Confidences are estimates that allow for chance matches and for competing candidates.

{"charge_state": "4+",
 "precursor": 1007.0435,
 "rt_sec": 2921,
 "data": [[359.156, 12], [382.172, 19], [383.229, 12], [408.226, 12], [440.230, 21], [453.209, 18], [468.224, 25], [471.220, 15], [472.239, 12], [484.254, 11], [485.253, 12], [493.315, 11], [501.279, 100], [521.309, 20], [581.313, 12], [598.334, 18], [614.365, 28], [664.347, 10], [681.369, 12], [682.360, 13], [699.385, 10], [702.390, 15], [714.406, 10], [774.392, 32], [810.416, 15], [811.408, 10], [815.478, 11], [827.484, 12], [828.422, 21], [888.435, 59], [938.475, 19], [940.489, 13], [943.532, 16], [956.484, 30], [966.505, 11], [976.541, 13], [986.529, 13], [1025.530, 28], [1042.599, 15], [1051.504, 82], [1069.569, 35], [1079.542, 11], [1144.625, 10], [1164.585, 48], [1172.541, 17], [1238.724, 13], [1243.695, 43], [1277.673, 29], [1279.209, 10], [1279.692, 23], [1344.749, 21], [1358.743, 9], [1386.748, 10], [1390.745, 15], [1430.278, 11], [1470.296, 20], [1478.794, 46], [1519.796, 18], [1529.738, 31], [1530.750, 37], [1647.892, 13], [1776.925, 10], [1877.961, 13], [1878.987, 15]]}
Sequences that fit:
1) QIGWLTEQLPSGGTAPTLALLTEKELLLYNC[Carbamidomethyl]LPQTR 99%
Formula: C181H294N46O55S
Intensity explained: 67%
Measured neutral mass: 4024.145 Da
Ion assignments:
int. TEQ: 359.156
int. APTL: 383.229
b(4)-NH3: 468.224
int. PSGGTA: 471.220
int. LTEQ: 472.239
y(4)-NH3: 484.254
b(4): 485.253
y(4): 501.279
b(5)-NH3: 581.313
b(5): 598.334
y(5): 614.365
b(6)-H2O: 681.369
b(6)-NH3: 682.360
b(6): 699.385
y(6): 774.392
b(7)-H2O: 810.416
b(7)-NH3: 811.408
b(7): 828.422
y(7): 888.435
b(8)-H2O: 938.475
b(8): 956.484
y(8): 1051.504
b(9): 1069.569
y(19)^2: 1144.625
y(9): 1164.585
y(21)^2: 1243.695
y(10): 1277.673
y(22)^2: 1279.209
y(25)^2: 1386.748
y(11): 1390.745
y(26)^2: 1430.278
y(27)-NH3^2: 1470.296
y(27)^2: 1478.794
y(12): 1519.796
y(13): 1647.892
y(14): 1776.925
y(15): 1877.961

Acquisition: Material from Sus scrofa domesticus was analysed. Sample details: material: decellularized heart extracellular matrix hydrogel. Protein digestion was performed with trypsin. Measured on Q Exactive HF (HCD).